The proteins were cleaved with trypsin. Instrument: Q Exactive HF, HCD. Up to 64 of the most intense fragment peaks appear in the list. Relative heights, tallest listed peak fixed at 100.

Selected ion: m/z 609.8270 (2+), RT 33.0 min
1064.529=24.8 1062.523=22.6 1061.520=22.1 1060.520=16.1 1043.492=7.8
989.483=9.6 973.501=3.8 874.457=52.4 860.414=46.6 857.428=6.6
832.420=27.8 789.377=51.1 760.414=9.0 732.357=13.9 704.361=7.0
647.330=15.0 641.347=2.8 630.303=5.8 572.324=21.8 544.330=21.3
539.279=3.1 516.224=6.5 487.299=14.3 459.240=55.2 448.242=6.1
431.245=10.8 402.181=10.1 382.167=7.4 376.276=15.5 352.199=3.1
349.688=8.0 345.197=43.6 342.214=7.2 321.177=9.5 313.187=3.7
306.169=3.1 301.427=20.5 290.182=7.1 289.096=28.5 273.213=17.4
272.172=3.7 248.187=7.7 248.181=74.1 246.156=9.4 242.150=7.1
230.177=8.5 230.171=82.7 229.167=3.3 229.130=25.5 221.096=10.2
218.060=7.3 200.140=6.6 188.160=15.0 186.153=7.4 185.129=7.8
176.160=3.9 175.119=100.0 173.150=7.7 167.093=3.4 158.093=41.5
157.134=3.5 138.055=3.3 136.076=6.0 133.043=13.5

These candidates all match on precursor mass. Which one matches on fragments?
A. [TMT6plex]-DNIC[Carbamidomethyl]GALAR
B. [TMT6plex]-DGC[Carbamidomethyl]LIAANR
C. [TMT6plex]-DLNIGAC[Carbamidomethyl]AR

A fits best. A count of matched b and y ions gives 13 for A, 4 for B and 7 for C.

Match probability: 99%
Assigned peaks:
175.119	y1
246.156	y2
487.299	y5
647.330	y6
760.414	y7
874.457	y8
345.197	b1
459.240	b2
572.324	b3
732.357	b4
789.377	b5
860.414	b6
973.501	b7
158.093	y1-NH3
229.130	y2-NH3
342.214	y3-NH3
630.303	y6-NH3
857.428	y8-NH3
431.245	a2
544.330	a3
704.361	a4
832.420	a6
157.134	int. AL-CO
185.129	int. AL
218.060	int. C[Carbamidomethyl]G
242.150	int. GAL
289.096	int. C[Carbamidomethyl]GA
313.187	int. GALA
402.181	int. IC[Carbamidomethyl]GA
133.043	Imm-C(cam)
230.171	cleaved tag